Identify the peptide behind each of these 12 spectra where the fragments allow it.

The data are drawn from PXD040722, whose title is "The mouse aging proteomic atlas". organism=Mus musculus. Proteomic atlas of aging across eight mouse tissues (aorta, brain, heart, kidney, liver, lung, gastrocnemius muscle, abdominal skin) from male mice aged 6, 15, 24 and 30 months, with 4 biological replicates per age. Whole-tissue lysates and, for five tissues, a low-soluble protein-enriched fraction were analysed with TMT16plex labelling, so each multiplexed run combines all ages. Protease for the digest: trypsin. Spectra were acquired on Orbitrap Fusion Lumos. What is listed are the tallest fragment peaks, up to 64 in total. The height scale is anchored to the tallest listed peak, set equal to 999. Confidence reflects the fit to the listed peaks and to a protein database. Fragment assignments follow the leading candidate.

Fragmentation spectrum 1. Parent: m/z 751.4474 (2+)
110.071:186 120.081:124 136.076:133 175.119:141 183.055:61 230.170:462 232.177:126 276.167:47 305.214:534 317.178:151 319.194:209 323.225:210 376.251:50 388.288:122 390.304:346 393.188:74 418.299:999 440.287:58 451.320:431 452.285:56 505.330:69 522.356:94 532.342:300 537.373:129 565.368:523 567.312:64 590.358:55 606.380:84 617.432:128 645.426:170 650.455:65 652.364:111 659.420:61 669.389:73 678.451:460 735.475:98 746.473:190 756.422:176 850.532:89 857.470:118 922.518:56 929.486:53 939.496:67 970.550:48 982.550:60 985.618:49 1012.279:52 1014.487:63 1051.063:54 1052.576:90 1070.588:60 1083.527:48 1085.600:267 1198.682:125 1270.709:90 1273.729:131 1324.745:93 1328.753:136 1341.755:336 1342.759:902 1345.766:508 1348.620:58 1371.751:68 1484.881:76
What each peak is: 451.32 y1 +K(tmtpro), 669.39 y2 +W(diox), 756.42 y3 +S, 857.47 y4 +T, 970.55 y5 +L, 418.30 b1 +(tmtpro)-L, 532.34 b2 +N, 645.43 b3 +L, 746.47 b4 +T, 652.36 y2-17, 390.30 a1, 617.43 a3, 305.21 cleaved tag
Ranking:
1. (tmtpro)-LNLTSW(diox)K(tmtpro) - 0.90
Calculated mass: 1500.8797 Da; Intensity explained: 33%

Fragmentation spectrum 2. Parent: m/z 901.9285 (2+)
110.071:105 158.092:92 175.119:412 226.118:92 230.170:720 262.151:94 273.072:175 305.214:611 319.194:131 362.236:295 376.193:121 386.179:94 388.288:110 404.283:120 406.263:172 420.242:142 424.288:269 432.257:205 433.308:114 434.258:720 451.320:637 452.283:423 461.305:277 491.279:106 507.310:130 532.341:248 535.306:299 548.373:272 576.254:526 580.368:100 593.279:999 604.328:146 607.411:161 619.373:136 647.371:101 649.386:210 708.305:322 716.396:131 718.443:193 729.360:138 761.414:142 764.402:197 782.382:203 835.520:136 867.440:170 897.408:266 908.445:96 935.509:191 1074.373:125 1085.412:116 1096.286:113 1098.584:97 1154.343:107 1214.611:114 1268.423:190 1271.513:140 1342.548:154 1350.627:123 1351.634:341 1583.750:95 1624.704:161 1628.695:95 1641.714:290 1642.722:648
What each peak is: 175.12 y1 +R, 593.28 y4 +W[+3.9949]NN, 708.31 y5 +D, 1085.41 y8 +C[+45.9877]VE, 1271.51 y10 +SV, 1342.55 y11 +A, 362.24 b1 +[+304.2071]-G, 461.31 b2 +V, 532.34 b3 +A, 619.37 b4 +S, 718.44 b5 +V, 867.44 b6 +C[+45.9877], 158.09 y1-17, 386.18 y3-17, 576.25 y4-17, 433.31 a2, 305.21 cleaved tag
Ranking:
1. [+304.2071]-GVASVC[+45.9877]VEDW[+3.9949]NNR - 0.40
2. anything else - 0.60

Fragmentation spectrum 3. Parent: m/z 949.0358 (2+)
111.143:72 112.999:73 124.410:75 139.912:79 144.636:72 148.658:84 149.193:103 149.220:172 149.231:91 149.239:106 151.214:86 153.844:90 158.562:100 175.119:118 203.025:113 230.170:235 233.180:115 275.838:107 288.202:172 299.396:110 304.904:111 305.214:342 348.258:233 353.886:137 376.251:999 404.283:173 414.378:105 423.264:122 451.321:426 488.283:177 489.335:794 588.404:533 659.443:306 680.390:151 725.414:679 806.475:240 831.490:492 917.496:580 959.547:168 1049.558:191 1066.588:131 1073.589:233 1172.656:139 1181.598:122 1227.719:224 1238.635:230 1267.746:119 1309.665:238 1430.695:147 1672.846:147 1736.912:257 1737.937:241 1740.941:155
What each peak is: 451.32 y1 +K(tmtpro), 725.41 y3 +E(-h2o)Y, 1066.59 y6 +QNV, 1181.60 y7 +D, 1238.64 y8 +G, 1309.67 y9 +A, 376.25 b1 +(tmtpro)-A, 489.34 b2 +I, 588.40 b3 +V, 659.44 b4 +A, 831.49 b6 +GD, 959.55 b7 +Q, 1073.59 b8 +N, 1172.66 b9 +V, 806.48 y4-18, 1049.56 y6-17, 348.26 a1, 305.21 cleaved tag
Ranking:
1. (tmtpro)-AIVAGDQNVE(-h2o)YK(tmtpro) - 0.90
Calculated mass: 1896.0602 Da; Intensity explained: 56%

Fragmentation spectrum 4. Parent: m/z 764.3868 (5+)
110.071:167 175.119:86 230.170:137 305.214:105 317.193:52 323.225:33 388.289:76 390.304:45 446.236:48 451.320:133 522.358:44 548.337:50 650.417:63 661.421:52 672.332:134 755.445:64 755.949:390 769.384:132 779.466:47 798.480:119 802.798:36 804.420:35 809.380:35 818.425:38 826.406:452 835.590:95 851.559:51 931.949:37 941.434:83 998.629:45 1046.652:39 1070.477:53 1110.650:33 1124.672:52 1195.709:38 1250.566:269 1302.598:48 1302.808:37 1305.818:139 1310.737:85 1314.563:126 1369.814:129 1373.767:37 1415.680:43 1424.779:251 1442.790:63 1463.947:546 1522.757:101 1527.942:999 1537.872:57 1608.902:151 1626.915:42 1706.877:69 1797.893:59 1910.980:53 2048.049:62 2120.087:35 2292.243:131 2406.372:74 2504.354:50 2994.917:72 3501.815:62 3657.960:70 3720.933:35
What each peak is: 175.12 y1 +R, 317.19 y3 +AA, 446.24 y4 +E, 672.33 y6 +PE, 769.38 y7 +P, 826.41 y8 +G, 941.43 y9 +D, 1070.48 y10 +E, 1314.56 y12 +PM(ox), 851.56 b2 +(tmtpro)-NK(tmtpro), 998.63 b3 +F, 1522.76 b8, 818.43 b9(2+) +I, 1706.88 b10 +A, 2504.35 b14, 809.38 y8-17, 1250.57 y12-64, 1797.89 y14-64, 1910.98 y15-64, 2048.05 y16-64, 1124.67 b5-98, 1195.71 b6-98, 1310.74 b7-98, 1424.78 b8-98, 1537.87 b9-98, 1608.90 b10-98, 2406.37 b14-98, 661.42 int. LK(tmtpro)D, 798.48 int. HLK(tmtpro)D, 110.07 immonium H, 305.21 cleaved tag
Ranking:
1. (tmtpro)-NK(tmtpro)FGS(ph)ADNIAHLK(tmtpro)DPM(ox)EDGPPEEAAR - 0.80
2. (tmtpro)-NK(tmtpro)FGS(ph)ADNIAHLK(tmtpro)DP(ox)MEDGPPEEAAR - 0.15
Localization is not certain.

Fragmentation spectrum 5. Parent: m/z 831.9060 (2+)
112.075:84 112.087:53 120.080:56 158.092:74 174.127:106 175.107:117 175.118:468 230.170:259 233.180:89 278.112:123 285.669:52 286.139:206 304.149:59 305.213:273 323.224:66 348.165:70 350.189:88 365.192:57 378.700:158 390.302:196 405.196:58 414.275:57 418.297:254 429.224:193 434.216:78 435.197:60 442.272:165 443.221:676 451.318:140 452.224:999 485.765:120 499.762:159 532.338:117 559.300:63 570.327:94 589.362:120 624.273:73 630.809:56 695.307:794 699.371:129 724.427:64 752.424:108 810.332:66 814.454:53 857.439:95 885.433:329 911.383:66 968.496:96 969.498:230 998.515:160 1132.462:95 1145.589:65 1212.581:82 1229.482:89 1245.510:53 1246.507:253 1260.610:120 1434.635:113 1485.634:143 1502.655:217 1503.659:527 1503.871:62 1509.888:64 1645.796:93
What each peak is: 175.12 y1 +R, 365.19 y2 +W(kyn), 452.22 y3 +S, 624.27 y5 +GD, 695.31 y6 +A, 810.33 y7 +D, 911.38 y8 +T, 1245.51 y11 +NGY, 418.30 b1 +(tmtpro)-L, 532.34 b2 +N, 589.36 b3 +G, 752.42 b4 +Y, 968.50 b6 +TD, 158.09 y1-17, 434.22 y3-18, 435.20 y3-17, 390.30 a1, 724.43 a4, 112.09 immonium R-17, 305.21 cleaved tag
Ranking:
1. (tmtpro)-LNGYTDAGDSW(kyn)R - 0.90
Calculated mass: 1661.7970 Da; Intensity explained: 39%

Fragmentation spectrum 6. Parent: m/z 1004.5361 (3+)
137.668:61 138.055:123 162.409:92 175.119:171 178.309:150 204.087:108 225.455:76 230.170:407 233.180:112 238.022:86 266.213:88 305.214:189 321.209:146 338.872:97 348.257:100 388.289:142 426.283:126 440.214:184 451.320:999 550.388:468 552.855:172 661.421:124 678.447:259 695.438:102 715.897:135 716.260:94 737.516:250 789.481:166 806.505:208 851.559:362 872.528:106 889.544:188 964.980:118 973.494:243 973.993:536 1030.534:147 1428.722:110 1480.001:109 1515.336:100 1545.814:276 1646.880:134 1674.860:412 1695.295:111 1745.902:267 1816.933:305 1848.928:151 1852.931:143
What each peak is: 451.32 y1 +K(tmtpro), 550.39 y2 +V, 678.45 y3 +Q, 806.51 y4 +Q, 737.52 b1 +(tmtpro)-K(tmtpro), 851.56 b2 +N, 426.28 b2(2+), 552.86 b5(2+) +PGV, 715.90 b9(2+), 1545.81 b10 +D, 1674.86 b11 +E, 1745.90 b12 +A, 1816.93 b13 +A, 973.49 b14(2+) +E, 661.42 y3-17, 789.48 y4-17, 889.54 y5-64, 964.98 b14-17(2+), 305.21 cleaved tag, 973.99 b14(2+) M+1
Ranking:
1. (tmtpro)-K(tmtpro)NPGVGN(-nh3)GDDEAAELM(ox)QQVK(tmtpro) - 0.70
2. anything else - 0.30

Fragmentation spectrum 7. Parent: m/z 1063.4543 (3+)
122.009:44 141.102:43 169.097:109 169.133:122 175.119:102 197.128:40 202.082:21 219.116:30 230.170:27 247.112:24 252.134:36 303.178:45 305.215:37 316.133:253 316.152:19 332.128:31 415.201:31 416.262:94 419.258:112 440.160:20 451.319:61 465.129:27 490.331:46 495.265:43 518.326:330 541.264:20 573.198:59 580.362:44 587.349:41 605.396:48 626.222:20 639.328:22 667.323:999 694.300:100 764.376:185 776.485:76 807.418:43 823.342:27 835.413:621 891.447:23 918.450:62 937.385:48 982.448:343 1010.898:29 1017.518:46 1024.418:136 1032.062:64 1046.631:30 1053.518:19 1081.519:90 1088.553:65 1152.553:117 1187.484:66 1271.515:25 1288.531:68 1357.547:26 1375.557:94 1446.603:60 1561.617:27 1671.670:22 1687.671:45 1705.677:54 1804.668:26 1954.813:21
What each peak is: 175.12 y1 +R, 303.18 y2 +Q, 416.26 y3 +L, 694.30 y5 +C[+45.9877]E, 823.34 y6 +E, 937.39 y7 +N, 1024.42 y8 +S, 1187.48 y9 +Y, 1288.53 y10 +T, 1375.56 y11 +S, 1446.60 y12 +A, 1561.62 y13 +D, 1705.68 y15 +GS, 419.26 b1 +[+304.2071]-N, 518.33 b2 +V, 667.32 b3 +C[+45.9877], 764.38 b4 +P, 835.41 b5 +A, 1271.52 y10-17, 1357.55 y11-18, 1687.67 y15-18, 490.33 a2, 639.33 a3, 807.42 a5, 141.10 int. PA-28, 169.10 int. PA, 169.13 int. PV-28, 197.13 int. PV, 202.08 int. SN, 305.22 cleaved tag
Ranking:
1. [+304.2071]-NVC[+45.9877]PAMVAPVC[+45.9877]GSDASTYSNEC[+45.9877]ELQR at M+2 - 0.90

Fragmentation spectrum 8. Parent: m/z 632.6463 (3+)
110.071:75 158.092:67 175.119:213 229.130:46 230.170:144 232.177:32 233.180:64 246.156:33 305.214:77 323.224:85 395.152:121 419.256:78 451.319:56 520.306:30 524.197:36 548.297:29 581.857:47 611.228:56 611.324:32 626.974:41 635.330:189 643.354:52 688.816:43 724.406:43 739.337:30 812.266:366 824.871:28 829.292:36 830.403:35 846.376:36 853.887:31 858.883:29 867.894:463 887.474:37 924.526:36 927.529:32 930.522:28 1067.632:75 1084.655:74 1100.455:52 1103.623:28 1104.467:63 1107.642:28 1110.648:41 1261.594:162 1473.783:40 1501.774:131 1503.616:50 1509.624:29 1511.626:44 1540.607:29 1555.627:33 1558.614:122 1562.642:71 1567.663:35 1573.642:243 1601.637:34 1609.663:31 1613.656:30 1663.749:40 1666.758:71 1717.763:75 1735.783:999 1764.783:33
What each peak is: 175.12 y1 +R, 246.16 y2 +A, 395.15 y3 +C[+45.9877], 524.20 y4 +E, 611.23 y5 +S, 829.29 y6 +W[+31.9898], 1261.59 y7 +K[+304.2071], 688.82 y8(2+) +D, 739.34 y9(2+) +T, 419.26 b1 +[+304.2071]-N, 520.31 b2 +T, 635.33 b3 +D, 1067.63 b4 +K[+304.2071], 643.35 b5(2+) +W[+31.9898], 1501.77 b7 +SE, 158.09 y1-17, 229.13 y2-17, 812.27 y6-17, 1473.78 a7, 626.97 prec-17(3+), 305.21 cleaved tag
Ranking:
1. [+304.2071]-NTDK[+304.2071]W[+31.9898]SEC[+45.9877]AR - 0.40
2. anything else - 0.60

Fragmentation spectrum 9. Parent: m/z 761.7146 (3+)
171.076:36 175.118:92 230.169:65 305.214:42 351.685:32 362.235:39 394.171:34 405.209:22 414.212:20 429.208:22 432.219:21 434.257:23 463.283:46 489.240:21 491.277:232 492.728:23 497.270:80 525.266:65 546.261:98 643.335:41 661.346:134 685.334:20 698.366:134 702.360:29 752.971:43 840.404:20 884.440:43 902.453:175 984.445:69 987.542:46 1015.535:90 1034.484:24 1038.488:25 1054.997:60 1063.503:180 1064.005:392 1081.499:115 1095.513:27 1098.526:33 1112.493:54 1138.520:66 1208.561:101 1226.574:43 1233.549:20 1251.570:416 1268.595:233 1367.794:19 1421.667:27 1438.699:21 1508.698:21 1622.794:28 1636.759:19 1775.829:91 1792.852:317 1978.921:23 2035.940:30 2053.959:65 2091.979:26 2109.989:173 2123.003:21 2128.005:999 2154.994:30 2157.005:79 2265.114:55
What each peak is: 175.12 y1 +R, 432.22 y4 +P(ox)GS, 489.24 y5 +G, 546.26 y6 +G, 702.36 y7 +R, 351.69 y7(2+), 1098.53 y11, 1268.60 y13 +P(ox)G, 1438.70 y15 +GL, 1622.79 y17 +PS, 840.40 y18(2+) +G, 1792.85 y19 +P(ox), 362.24 b1 +(tmtpro)-G, 491.28 b2 +E, 661.35 b4 +P(ox)G, 902.45 b7 +PSG, 1015.54 b8 +L, 414.21 y4-18, 685.33 y7-17, 984.45 y10-17, 492.73 y10-17(2+), 1081.50 y11-17, 1138.52 y12-17, 1251.57 y13-17, 1421.67 y15-17, 1508.70 y16-17, 1775.83 y19-17, 643.34 b4-18, 884.44 b7-18, 2091.98 b20-17, 463.28 a2, 987.54 a8, 171.08 int. P(ox)G, 525.27 int. P(ox)GPSGL, 305.21 cleaved tag
Ranking:
1. (tmtpro)-GEP(ox)GPSGLP(ox)GPP(ox)GERGGP(ox)GSR - 0.75
2. anything else - 0.25

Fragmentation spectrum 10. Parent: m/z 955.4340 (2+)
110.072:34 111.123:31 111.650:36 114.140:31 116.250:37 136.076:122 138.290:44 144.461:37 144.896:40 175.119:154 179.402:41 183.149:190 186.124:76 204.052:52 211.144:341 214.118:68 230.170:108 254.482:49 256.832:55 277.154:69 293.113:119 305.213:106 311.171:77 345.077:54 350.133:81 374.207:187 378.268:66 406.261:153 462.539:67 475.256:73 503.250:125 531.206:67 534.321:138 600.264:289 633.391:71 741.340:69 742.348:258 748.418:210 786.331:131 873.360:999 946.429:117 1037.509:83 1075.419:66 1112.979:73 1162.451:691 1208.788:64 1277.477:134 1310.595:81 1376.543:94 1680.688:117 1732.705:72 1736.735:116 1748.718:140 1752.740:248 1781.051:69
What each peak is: 175.12 y1 +R, 600.26 y4 +YIC[+45.9877], 786.33 y6 +GE, 873.36 y7 +S, 1075.42 y9 +SD, 1162.45 y10 +S, 1277.48 y11 +D, 1376.54 y12 +V, 406.26 b1 +[+304.2071]-T, 534.32 b2 +Q, 633.39 b3 +V, 748.42 b4 +D, 1037.51 b7 +SSD, 1310.60 b10 +SGE, 378.27 a1, 946.43 prec-18(2+), 277.15 int. YI, 293.11 int. EY, 350.13 int. GEY, 136.08 immonium Y, 305.21 cleaved tag
Ranking:
1. [+304.2071]-TQVDSSDSGEYIC[+45.9877]R - 0.90

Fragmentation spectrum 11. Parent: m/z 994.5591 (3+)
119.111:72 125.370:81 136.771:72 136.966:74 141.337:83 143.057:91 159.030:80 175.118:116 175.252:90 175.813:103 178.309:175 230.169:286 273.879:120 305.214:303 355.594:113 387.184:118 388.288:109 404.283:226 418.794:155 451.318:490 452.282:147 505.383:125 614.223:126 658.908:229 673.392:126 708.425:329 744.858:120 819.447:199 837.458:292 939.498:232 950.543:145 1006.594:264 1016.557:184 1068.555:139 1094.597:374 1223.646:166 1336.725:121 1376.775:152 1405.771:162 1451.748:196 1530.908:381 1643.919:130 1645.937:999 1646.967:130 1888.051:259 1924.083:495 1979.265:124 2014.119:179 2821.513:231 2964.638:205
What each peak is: 451.32 y1 +K(tmtpro), 708.43 y3 +QE, 837.46 y4 +E, 950.54 y5 +L, 1094.60 y7 +GS, 1223.65 y8 +E, 1336.73 y9 +L, 1451.75 y10 +D, 404.28 b1 +(tmtpro)-V, 418.79 b2(2+) +K(tmtpro), 658.91 b6(2+), 1530.91 b8 +VD, 1645.94 b9 +D, 1888.05 b11 +LE, 1016.56 b13(2+) +GS, 819.45 y4-18, 2014.12 b13-18, 387.18 int. LEGS, 305.21 cleaved tag
Ranking:
1. (tmtpro)-VK(tmtpro)LE(-h2o)QQVDDLEGSLEQEK(tmtpro) - 0.80
2. (tmtpro)-VK(tmtpro)LEQQVD(-h2o)DLEGSLEQEK(tmtpro) - 0.05
3. anything else - 0.15
Localization is not certain.

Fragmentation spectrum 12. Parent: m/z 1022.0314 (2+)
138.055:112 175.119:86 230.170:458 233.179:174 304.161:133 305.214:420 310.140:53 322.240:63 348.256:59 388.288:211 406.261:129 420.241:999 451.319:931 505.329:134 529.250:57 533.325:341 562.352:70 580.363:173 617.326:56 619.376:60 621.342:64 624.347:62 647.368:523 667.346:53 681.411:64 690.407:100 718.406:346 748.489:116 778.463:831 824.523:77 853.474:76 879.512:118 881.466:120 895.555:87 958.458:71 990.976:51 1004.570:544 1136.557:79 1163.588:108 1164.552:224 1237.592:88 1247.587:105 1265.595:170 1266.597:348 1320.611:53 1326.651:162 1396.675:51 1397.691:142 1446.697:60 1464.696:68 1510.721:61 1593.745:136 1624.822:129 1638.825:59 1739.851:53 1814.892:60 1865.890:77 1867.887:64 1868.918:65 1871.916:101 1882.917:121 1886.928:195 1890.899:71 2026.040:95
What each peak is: 451.32 y1 +K(tmtpro), 580.36 y2 +E, 681.41 y3 +T, 778.46 y4 +P, 879.51 y5 +T, 1510.72 y11, 420.24 b1 +(tmtpro)-D, 533.33 b2 +I, 647.37 b3 +N, 718.41 b4 +A, 881.47 b5 +Y, 1164.55 b8 +N(-nh3)GE, 1265.60 b9 +T, 562.35 y2-18, 1247.59 b9-18, 505.33 a2, 619.38 a3, 690.41 a4, 853.47 a5, 1136.56 a8, 305.21 cleaved tag
Ranking:
1. (tmtpro)-DINAYN(-nh3)GETPTEK(tmtpro) - 0.70
2. anything else - 0.30